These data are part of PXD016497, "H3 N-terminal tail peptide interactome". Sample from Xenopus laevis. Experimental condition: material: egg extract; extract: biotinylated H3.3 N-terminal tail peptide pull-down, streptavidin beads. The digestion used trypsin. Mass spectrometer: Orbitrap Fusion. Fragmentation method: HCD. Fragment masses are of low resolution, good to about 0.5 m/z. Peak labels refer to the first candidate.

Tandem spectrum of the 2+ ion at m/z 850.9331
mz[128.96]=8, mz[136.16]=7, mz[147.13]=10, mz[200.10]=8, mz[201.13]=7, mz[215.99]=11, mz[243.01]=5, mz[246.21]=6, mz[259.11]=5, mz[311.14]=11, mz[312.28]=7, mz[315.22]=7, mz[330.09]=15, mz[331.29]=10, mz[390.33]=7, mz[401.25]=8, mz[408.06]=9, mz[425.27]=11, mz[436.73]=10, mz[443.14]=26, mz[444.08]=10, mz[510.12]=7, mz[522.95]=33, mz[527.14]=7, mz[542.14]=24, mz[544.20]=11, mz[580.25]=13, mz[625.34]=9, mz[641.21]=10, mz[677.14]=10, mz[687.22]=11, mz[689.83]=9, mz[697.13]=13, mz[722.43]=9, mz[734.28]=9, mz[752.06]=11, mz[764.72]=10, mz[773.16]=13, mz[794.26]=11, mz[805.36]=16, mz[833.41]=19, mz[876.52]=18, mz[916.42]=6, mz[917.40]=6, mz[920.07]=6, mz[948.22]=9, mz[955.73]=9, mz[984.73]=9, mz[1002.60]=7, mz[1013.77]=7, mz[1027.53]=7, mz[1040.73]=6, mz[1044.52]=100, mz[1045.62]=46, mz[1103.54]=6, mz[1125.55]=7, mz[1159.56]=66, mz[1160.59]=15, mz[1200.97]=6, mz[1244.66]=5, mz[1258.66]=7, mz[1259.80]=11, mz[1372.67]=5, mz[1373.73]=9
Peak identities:
| m/z | ion |
|---|---|
| 128.96 | y1-H2O |
| 147.13 | y1 |
| 311.14 | b3-H2O |
| 390.33 | y3 |
| 425.27 | b4-H2O |
| 443.14 | b4 |
| 444.08 | b4 iso1 |
| 522.95 | y11²⁺ |
| 542.14 | b5 |
| 580.25 | y12²⁺ |
| 734.28 | y7 |
| 805.36 | y8 |
| 876.52 | y9 |
| 1027.53 | y11-NH3 |
| 1044.52 | y11 |
| 1045.62 | y11 iso1 |
| 1159.56 | y12 |
| 1160.59 | y12 iso1 |
| 1258.66 | y13 |
| 1372.67 | y14 |
What it could be: {"(ac)-ASQNVDPAAASSVASRK": "99%"}
Modified residues: acetylation on the N-terminus
Chemical formula: C69H117N23O27
Precursor error: +1.6 ppm
Matched intensity: 54%
Order not shown by the fragments: A1-Q3, P7-A8, S11-A14, S15-R16